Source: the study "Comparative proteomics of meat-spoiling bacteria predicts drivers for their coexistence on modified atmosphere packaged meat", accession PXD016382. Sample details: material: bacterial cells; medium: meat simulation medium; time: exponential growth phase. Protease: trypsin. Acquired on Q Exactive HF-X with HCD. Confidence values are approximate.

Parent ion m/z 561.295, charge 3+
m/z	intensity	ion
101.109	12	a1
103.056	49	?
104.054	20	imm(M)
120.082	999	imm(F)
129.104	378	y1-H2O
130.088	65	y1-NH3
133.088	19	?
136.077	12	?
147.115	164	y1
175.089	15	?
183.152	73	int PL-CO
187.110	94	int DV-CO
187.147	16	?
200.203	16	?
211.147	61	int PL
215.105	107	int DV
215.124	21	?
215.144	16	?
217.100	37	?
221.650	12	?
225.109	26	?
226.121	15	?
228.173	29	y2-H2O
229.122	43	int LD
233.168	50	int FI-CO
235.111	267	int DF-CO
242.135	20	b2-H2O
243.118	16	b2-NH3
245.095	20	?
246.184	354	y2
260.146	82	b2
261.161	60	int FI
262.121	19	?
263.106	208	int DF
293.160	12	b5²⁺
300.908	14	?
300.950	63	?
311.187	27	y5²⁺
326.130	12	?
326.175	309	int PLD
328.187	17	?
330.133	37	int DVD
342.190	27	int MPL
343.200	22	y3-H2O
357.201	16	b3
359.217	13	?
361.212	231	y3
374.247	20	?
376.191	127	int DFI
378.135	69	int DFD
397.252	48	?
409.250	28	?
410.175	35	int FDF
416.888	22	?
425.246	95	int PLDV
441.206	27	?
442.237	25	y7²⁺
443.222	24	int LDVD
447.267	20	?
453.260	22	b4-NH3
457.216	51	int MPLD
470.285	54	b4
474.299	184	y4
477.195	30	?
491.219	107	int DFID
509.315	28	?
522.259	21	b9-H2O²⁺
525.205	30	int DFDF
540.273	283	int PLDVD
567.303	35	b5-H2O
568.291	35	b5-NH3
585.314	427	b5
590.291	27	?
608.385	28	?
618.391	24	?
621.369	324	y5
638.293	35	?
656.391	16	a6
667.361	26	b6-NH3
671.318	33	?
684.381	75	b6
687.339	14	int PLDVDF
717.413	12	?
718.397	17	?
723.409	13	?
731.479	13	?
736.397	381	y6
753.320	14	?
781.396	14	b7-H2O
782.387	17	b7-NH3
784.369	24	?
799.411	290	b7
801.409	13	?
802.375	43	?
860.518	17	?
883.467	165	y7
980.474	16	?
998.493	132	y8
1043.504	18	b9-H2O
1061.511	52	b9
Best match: KMPLDVDFDFIDVK
Conf.: 0.99
Modified residues: none
Formula: C78H120N16O23S
Theoretical neutral mass: 1680.8433 Da
Cleavages seen: 12 of 13
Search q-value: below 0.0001
Residues the ladder does not order: K1-M2